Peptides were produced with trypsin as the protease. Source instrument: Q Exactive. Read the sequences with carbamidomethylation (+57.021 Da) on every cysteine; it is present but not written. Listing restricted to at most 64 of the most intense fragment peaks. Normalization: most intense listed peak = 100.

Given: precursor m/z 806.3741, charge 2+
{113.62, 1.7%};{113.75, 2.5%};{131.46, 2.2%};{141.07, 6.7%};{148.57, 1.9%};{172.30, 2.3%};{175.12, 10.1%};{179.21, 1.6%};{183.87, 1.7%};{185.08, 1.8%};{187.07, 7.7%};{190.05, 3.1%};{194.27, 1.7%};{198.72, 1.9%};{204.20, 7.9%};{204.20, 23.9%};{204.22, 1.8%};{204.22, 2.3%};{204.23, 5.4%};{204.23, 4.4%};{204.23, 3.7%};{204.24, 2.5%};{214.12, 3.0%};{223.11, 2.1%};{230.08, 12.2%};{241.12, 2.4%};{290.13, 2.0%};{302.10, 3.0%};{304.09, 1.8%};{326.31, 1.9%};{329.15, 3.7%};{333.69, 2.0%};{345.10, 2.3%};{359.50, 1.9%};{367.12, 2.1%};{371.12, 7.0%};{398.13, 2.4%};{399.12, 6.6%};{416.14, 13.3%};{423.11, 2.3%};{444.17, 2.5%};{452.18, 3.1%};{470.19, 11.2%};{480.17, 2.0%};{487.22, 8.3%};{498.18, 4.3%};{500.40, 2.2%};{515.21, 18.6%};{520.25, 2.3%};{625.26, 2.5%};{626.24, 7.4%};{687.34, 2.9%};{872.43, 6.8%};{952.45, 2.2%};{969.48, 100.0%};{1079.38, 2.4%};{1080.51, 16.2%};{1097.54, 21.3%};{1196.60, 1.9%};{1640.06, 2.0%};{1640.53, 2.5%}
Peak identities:
y1 +R: 175.12
y5: 687.34
y7 +GQ: 872.43
y8 +P: 969.48
y9 +Q: 1097.54
y10 +V: 1196.60
b2 +AD: 187.07
b3 +D: 302.10
b4 +N: 416.14
b5 +V: 515.21
y8-17: 952.45
y9-17: 1080.51
b4-18: 398.13
b4-17: 399.12
b5-17: 498.18
b6-18: 625.26
b6-17: 626.24
a5: 487.22
internal NV: 214.12
internal DN: 230.08
internal DNV: 329.15
internal DDN: 345.10
internal DDNV: 444.17
Likeliest peptide: ADDNVQPGQTFTYR (high)
Calculated mass: 1610.7325 Da; Error: +0.7 ppm; Intensity explained: 66%; Backbone bonds with an ion: 8 of 13; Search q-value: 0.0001; Precursor neutral mass: 1610.734 Da; Order not shown by the fragments: A1-D2, G8-Q9, T10-Y13